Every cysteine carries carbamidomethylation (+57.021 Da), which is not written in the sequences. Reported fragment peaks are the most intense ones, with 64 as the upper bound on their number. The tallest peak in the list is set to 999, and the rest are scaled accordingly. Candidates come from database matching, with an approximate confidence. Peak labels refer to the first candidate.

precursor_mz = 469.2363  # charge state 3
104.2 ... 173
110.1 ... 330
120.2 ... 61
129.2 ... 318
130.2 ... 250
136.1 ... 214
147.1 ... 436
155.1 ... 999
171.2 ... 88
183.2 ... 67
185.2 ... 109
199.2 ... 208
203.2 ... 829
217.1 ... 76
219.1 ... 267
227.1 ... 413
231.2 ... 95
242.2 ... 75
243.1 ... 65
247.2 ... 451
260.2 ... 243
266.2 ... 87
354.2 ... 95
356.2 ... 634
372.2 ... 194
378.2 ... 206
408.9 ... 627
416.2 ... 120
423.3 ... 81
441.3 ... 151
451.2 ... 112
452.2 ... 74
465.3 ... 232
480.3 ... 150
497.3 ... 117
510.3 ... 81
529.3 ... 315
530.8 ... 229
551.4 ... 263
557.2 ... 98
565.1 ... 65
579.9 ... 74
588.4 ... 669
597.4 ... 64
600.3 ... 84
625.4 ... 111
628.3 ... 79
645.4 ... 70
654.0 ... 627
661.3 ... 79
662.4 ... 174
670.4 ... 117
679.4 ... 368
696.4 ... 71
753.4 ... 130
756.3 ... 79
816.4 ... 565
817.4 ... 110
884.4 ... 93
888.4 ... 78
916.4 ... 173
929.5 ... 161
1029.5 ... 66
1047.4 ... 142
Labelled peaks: 147.1 y1+ | 260.2 y2+ | 423.3 y3+ | 480.3 y4+ | 551.4 y5+ | 679.4 y6+ | 816.4 y7+ | 408.9 y7++ | 929.5 y8+ | 465.3 y8++ | 530.8 y9++ | 588.4 y10++ | 654.0 y11++ | 231.2 b2+ | 129.2 y1-H2O+ | 242.2 y2-H2O+ | 203.2 a2+ | 104.2 imm M | 110.1 imm H | 136.1 imm Y | 817.4 y7+ isotope
Best match: VMDMLHQAGYLK
Est. probability: 0.99
PTMs: none | Elemental formula: C62H100N16O17S2 | Calculated monoisotopic mass: 1404.6894 Da | Matched intensity: 49% | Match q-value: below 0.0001 | Order not fixed by the main ion series: none

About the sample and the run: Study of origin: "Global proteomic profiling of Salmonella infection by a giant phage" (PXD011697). Conditions of this sample: organism: Salmonella enterica serovar Typhimurium; material: cells; medium: M9CA medium with glucose. Proteolytic enzyme: trypsin. Spectra were acquired on Orbitrap Fusion Lumos. Fragment tolerance: 0.5 m/z.